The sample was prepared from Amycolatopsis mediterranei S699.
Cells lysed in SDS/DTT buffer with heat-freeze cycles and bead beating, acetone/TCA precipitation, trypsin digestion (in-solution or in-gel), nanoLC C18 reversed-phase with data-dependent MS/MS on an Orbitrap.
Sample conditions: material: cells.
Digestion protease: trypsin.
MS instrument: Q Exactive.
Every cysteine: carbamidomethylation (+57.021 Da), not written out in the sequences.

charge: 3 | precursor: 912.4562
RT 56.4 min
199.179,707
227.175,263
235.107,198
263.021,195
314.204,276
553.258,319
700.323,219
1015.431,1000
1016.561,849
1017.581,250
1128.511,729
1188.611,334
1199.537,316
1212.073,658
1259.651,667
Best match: ILSPEGGDKPTGELAAAIDEAFGSFDK (prob. 0.90)
PTMs: none
Molecular formula: C121H187N29O43
Calculated mass: 2734.3338 Da
Mass error: +4.8 ppm
Share of listed intensity explained: 58%
Organism: Amycolatopsis mediterranei
Neutral mass: 2734.347 Da
Marked peaks: y9 = 1015.431; y10 = 1128.511; a2 = 199.179; y5 = 553.258; y11 = 1199.537; b3 = 314.204; b2 = 227.175; y6 = 700.323; internal SF = 235.107